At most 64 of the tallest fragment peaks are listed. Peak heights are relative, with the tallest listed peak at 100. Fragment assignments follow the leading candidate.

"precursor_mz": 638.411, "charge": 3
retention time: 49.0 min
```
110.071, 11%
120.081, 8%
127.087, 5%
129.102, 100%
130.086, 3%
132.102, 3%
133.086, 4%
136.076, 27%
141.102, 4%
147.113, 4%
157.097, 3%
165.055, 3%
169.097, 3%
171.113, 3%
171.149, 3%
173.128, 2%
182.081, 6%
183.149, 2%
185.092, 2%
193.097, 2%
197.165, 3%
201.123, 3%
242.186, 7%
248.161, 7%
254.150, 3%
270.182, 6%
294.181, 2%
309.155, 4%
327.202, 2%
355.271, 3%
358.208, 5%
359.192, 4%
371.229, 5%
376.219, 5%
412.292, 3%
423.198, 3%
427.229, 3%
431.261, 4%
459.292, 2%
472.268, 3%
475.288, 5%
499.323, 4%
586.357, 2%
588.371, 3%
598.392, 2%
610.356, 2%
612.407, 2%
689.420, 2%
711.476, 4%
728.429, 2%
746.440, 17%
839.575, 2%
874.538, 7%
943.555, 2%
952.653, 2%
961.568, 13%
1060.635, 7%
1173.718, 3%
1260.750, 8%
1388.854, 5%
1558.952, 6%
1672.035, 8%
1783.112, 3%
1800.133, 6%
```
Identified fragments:
ion	m/z
y1-H2O	129.10
y7	746.44
y9	961.57
y12	1260.75
y16	1672.04
y10	1060.64
b2	242.19
y2	248.16
y8	874.54
y15	1558.95
y17	1800.13
y13	1388.85
y4	475.29
y3-H2O	358.21
GTLV internal	371.23
y3	376.22
y1	147.11
y3-NH3	359.19
y1-NH3	130.09
y17-NH3	1783.11
b3	355.27
b4	412.29
y11	1173.72
y5	588.37
y6	689.42
b9	952.65
y9-H2O	943.56
y7-H2O	728.43
Likeliest peptide: IKLGLKSLVSKGTLVQTK (toss-up); IKLGIKSLVSKGTLVQTK (toss-up)
Observed mass: 1912.211 Da

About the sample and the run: organism=Homo sapiens. No protease step here; the peptides were measured undigested. Tandem mass spectra were obtained on orbitrap.